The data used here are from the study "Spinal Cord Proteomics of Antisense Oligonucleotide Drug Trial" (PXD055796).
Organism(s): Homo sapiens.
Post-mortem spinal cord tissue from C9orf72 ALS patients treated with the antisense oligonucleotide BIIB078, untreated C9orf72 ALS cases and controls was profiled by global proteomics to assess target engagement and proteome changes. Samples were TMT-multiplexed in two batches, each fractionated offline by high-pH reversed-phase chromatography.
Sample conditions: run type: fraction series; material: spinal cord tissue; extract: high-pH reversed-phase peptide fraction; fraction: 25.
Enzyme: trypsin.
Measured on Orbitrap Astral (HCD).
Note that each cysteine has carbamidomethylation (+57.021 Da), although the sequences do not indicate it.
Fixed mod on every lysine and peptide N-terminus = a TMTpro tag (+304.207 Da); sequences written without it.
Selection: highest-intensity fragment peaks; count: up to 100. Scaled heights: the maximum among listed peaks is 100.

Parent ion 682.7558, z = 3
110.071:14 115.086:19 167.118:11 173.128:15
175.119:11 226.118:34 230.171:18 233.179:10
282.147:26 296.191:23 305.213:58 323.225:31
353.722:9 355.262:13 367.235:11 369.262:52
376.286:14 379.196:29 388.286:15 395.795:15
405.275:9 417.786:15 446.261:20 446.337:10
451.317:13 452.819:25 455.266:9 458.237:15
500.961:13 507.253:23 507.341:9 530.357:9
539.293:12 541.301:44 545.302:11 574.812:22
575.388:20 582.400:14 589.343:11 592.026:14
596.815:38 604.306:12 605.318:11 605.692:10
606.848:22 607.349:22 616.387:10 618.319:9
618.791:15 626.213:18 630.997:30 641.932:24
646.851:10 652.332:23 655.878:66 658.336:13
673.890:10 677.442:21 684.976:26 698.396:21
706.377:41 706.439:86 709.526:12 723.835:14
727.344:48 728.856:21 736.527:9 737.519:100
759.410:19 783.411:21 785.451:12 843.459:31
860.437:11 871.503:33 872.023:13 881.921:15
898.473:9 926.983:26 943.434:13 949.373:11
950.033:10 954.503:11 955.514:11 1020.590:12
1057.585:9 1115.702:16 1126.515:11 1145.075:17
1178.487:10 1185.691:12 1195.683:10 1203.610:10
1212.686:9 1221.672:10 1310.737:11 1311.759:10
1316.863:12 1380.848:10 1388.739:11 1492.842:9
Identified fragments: [(296.19, "y3-H2O++"), (305.21, "whole tag"), (353.72, "y4++"), (369.26, "b1++"), (417.79, "b2++"), (451.32, "y1"), (606.85, "y9++"), (607.35, "y9++ isotope"), (646.85, "y10-NH3++"), (706.44, "y4"), (709.53, "a1"), (737.52, "b1"), (1115.70, "b5"), (1212.69, "y9")]
Shortlist: {"KPPPSPQPTGK": "85%", "another sequence or form": "15%"}
PTMs: only the fixed ones
Elemental formula: C75[13C]21H159N17[15N]6O24
Calculated monoisotopic mass: 2045.2455 Da
Backbone bonds with an ion: 5 of 10
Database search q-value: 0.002
Observed mass: 2045.246 Da
Stretches of unproven order: P3-S5, P6-Q7, P8-G10